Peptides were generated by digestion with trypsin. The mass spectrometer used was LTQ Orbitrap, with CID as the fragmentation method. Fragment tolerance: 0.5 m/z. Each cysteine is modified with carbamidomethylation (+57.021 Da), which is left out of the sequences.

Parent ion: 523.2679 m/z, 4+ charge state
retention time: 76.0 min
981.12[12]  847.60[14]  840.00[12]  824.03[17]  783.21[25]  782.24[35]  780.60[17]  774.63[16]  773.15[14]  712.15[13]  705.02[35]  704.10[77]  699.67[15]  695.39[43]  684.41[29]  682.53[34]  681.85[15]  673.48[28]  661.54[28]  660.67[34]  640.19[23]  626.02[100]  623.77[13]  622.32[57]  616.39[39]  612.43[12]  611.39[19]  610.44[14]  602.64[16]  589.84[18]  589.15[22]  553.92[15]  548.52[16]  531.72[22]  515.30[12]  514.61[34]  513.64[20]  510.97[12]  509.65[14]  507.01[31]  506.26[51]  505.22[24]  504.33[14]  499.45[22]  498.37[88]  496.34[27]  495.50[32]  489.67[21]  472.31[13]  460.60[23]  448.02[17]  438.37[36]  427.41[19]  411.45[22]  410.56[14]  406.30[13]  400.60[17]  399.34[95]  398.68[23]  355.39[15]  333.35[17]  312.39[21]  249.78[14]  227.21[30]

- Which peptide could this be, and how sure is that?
  PEVTNSVLHEVNSWVSHR 99%

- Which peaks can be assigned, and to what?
  y2: 312.39
y3: 399.34
y4: 498.37
y5: 684.41
y10^2: 626.02
y11^2: 682.53
y16^3: 622.32
b2: 227.21
b4: 427.41
b9^2: 489.67
b10^2: 553.92
b12^2: 660.67
b13^2: 704.10
b6-18: 610.44
b6-17: 611.39
y4 M+1: 499.45